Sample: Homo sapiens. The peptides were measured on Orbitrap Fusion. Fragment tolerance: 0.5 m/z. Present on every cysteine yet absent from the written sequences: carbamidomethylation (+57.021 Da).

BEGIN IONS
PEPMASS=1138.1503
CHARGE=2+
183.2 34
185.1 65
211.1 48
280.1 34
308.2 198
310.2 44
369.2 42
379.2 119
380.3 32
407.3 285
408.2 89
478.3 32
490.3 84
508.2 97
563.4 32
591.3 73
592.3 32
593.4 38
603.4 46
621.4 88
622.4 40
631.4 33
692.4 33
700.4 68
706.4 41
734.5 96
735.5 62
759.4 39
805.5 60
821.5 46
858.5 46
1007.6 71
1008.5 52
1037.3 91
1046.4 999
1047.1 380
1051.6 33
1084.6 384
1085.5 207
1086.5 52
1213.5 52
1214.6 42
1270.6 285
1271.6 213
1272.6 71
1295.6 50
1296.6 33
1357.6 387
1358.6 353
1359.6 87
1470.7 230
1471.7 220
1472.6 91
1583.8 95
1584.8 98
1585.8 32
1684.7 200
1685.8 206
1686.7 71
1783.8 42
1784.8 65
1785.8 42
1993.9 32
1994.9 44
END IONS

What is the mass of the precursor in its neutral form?
The calculation (m/z − 1.00728) × 2 returns 2274.286 Da.

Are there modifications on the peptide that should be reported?
Yes, the peptide bears a heavy SILAC label on R21.

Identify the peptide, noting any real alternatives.
LAPPLVTLLSGEPEVQYVALR[Label:13C(6)15N(4)]
Conf.: almost certain

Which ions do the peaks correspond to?
- y3, 369.2
- y5, 631.4
- y6, 759.4
- y7, 858.5
- y9, 1084.6
- y10, 1213.5
- y11, 1270.6
- y12, 1357.6
- y13, 1470.7
- y14, 1583.8
- y15, 1684.7
- y18, 1993.9
- y19(2+), 1046.4
- b4, 379.2
- b6, 591.3
- b7, 692.4
- b8, 805.5
- y2-18, 280.1
- y19-18(2+), 1037.3
- a6, 563.4
- b4 isotope, 380.3
- b6 isotope, 592.3
- y9 isotope, 1085.5
- y10 isotope, 1214.6
- y11 isotope, 1271.6
- y12 isotope, 1358.6
- y13 isotope, 1471.7
- y14 isotope, 1584.8
- y15 isotope, 1685.8
- y18 isotope, 1994.9

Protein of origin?
AP-2 complex subunit beta (AP2B1, P63010), residues 284 to 304.